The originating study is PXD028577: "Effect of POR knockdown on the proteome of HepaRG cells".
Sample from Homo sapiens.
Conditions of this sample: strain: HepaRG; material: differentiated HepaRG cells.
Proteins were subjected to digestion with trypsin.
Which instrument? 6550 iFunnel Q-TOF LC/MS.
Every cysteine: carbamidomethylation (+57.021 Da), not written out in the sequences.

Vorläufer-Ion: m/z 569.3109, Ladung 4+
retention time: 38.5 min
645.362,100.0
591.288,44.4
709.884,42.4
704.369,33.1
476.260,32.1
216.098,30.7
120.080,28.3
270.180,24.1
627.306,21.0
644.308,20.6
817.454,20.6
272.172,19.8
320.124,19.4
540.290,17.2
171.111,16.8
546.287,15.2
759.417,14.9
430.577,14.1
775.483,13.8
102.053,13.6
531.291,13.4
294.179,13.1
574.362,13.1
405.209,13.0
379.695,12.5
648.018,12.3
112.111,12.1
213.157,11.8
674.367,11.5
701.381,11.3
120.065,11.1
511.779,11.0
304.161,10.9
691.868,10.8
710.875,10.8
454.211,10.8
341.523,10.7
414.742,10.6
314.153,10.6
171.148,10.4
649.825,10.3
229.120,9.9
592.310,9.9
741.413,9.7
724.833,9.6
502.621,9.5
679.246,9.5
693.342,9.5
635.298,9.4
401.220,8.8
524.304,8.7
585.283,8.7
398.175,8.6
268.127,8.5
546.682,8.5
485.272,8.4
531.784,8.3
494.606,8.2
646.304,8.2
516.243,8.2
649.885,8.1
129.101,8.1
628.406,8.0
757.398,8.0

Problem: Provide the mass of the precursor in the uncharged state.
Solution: Evaluating 4 × (m/z − 1.00728) gives 2273.214 Da.

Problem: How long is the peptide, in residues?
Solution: Residues: 21.

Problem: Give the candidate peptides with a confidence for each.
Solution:
1. MGLVDQLVEPLGPGLKPPEER, probability 0.99

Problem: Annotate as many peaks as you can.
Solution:
270.180: int. GLV
304.161: y2
314.153: y5^2
341.523: y9^3
401.220: b4
430.577: y12^3
511.779: y9^2
516.243: b5
531.291: y10-H2O^2
531.784: y10-NH3^2
540.290: y10^2
627.306: y5
644.308: b6
645.362: y12^2
701.381: y13-NH3^2
709.884: y13^2
757.398: b7
759.417: y14^2